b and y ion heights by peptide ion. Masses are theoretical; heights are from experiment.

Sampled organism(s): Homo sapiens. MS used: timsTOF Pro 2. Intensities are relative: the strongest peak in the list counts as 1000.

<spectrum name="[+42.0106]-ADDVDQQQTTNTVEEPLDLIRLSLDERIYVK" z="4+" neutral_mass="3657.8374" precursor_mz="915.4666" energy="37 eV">
<mz>229.0819 344.1089 443.1772 558.2042 686.2628 814.3214 942.3799 972.0698 1035.5834 1043.4276 1101.1124 1144.4753 1150.6466 1201.1705 1258.5182 1308.7158</mz>
<rel>691 1000 830 351 303 303 388 367 234 207 559 505 883 346 505 362</rel>
<ann>"b2" "b3" "b4" "b5" "b6" "b7" "b8" "y16++" "y8" "b9" "y18++" "b10" "y19++" "y20++" "b11" "y22++"</ann>
</spectrum>

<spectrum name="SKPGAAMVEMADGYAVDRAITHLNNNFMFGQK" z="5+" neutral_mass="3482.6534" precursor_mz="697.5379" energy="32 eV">
<mz>371.6995 479.2613 512.2827 594.7730 606.7952 610.3018 643.3232 725.8484 742.3916 847.3817 871.4131 871.4342 1002.4747 1099.4989</mz>
<rel>77 369 554 677 1000 415 869 700 669 569 185 292 562 469</rel>
<ann>"b8++" "y4" "b6" "b12++" "y10++" "y5" "b7" "y12++" "b8" "b17++" "y7" "b9" "b10" "y9"</ann>
</spectrum>

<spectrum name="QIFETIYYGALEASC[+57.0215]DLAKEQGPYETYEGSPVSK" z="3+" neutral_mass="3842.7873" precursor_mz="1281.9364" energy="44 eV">
<mz>518.2609 574.3195 619.3086 732.3926 835.8809 895.4560 935.4469 967.4731 1058.5193 1115.5408 1216.0780 1413.6532 1556.7083 1663.7740 1664.2555</mz>
<rel>638 433 1000 433 575 568 986 369 347 496 482 64 347 482 433</rel>
<ann>"b4" "y6" "b5" "b6" "y15++" "b7" "y17++" "y9" "b8" "b9" "b21++" "y13" "y28++" "y30++" "b29++"</ann>
</spectrum>

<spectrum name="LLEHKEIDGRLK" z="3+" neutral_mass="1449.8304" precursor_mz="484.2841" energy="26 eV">
<mz>351.2189 356.2180 473.3195 479.7876 548.3171 588.3464 596.3276 612.8384 621.3719 652.8697 669.3804 701.4304 750.4145 830.4730 863.4985 958.5680</mz>
<rel>540 393 487 719 1000 826 522 656 201 665 661 585 40 371 277 366</rel>
<ann>"y6++" "b3" "y4" "y8++" "y9++" "y5" "b10++" "y10++" "b5" "b11++" "y11++" "y6" "b6" "y7" "b7" "y8"</ann>
</spectrum>

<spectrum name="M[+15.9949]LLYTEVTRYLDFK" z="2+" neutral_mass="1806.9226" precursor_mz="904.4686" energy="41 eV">
<mz>261.1267 294.1812 374.2108 409.2082 537.2741 638.3218 685.3555 841.4567 866.4328 942.5043 1041.5728 1170.6154 1271.6631 1286.6449 1399.7290 1434.7263 1514.7560 1547.8104 1661.8243</mz>
<rel>338 1000 314 425 416 228 326 258 156 258 281 243 210 359 263 207 27 114 111</rel>
<ann>"b2" "y2" "b3" "y3" "b4" "b5" "y5" "y6" "b7" "y7" "y8" "y9" "y10" "b10" "b11" "y11" "b12" "y12" "b13"</ann>
</spectrum>

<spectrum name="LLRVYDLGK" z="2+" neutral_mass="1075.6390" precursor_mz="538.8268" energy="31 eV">
<mz>317.2183 383.2765 432.2453 482.3449 595.3086 645.4083 694.3770 760.4352 850.4781 873.5193 930.5407 963.5622</mz>
<rel>413 812 906 363 300 456 587 269 494 1000 356 575</rel>
<ann>"y3" "b3" "y4" "b4" "y5" "b5" "y6" "b6" "y7" "b7" "b8" "y8"</ann>
</spectrum>

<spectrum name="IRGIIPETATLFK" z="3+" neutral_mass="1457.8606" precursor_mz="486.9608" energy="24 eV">
<mz>270.1924 294.1812 440.2980 453.7502 508.3130 510.2922 553.3820 579.3501 680.3978 779.4774 809.4404 906.4931</mz>
<rel>458 452 828 809 401 363 1000 745 338 516 357 312</rel>
<ann>"b2" "y2" "b4" "y8++" "y4" "y9++" "b5" "y5" "y6" "b7" "y7" "y8"</ann>
</spectrum>

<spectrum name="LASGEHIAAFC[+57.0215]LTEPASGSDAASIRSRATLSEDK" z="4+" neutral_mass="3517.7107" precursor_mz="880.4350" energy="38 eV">
<mz>390.2060 579.2740 595.2834 635.8161 686.3399 708.3675 750.8612 779.4046 799.3876 850.4418 882.4478 1010.0087 1074.5300 1125.0538 1157.5408 1261.6112 1270.6249 1371.6726 1500.7151</mz>
<rel>359 448 237 241 289 219 363 233 359 70 393 1000 307 337 163 304 37 307 215</rel>
<ann>"b8++" "b11++" "b6" "b12++" "b13++" "b7" "b14++" "b8" "b15++" "b9" "y17++" "y20++" "y21++" "y22++" "b11" "y24++" "b12" "b13" "b14"</ann>
</spectrum>

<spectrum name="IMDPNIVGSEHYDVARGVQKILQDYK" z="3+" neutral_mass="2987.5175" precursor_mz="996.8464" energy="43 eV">
<mz>454.2660 457.2115 571.2545 684.3385 783.4069 927.9438 1103.5662 1105.5548 1153.1003 1191.6732 1266.6639</mz>
<rel>631 717 283 737 1000 934 592 599 684 72 421</rel>
<ann>"y7++" "b4" "b5" "b6" "b7" "b17++" "y19++" "b20++" "y20++" "y10" "y22++"</ann>
</spectrum>

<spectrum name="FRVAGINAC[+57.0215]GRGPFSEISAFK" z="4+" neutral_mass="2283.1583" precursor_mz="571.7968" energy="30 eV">
<mz>304.1768 365.2183 379.7190 403.2452 415.2376 452.2504 474.2823 513.2687 531.3038 565.3344 644.3879 648.3408 694.3770 728.3561 752.3855 758.4308 763.8746 781.4091 795.9016 820.8961 829.4679 860.4229 928.4775 1295.6743</mz>
<rel>366 345 535 277 394 151 28 268 532 188 695 412 302 1000 345 243 342 443 532 385 194 338 222 123</rel>
<ann>"b2" "y3" "b7++" "b3" "b8++" "y4" "b4" "y9++" "b5" "y5" "b6" "y12++" "y6" "y13++" "b14++" "b7" "y14++" "y7" "b15++" "y15++" "b8" "b16++" "y8" "y12"</ann>
</spectrum>

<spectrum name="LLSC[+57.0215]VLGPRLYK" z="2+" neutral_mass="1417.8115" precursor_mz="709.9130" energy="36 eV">
<mz>310.1761 573.3065 676.4141 686.3906 733.4355 846.5196 945.5880 1192.6506</mz>
<rel>1000 736 864 809 782 691 563 482</rel>
<ann>"y2" "b5" "y5" "b6" "y6" "y7" "y8" "y10"</ann>
</spectrum>

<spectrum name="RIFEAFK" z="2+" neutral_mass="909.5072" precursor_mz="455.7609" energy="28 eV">
<mz>270.1924 294.1812 365.2183 417.2609 494.2609 546.3035 617.3406 754.4134 764.4090</mz>
<rel>395 178 161 494 39 1000 620 219 375</rel>
<ann>"b2" "y2" "y3" "b3" "y4" "b4" "b5" "y6" "b6"</ann>
</spectrum>

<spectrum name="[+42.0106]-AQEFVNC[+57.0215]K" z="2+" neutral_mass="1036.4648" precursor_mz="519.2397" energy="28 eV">
<mz>242.1135 307.1435 371.1561 421.1864 518.2245 520.2548 617.2930 667.3232 796.3658 891.3665 924.4244</mz>
<rel>324 519 363 760 333 617 132 1000 816 123 221</rel>
<ann>"b2" "y2" "b3" "y3" "b4" "y4" "b5" "y5" "y6" "b7" "y7"</ann>
</spectrum>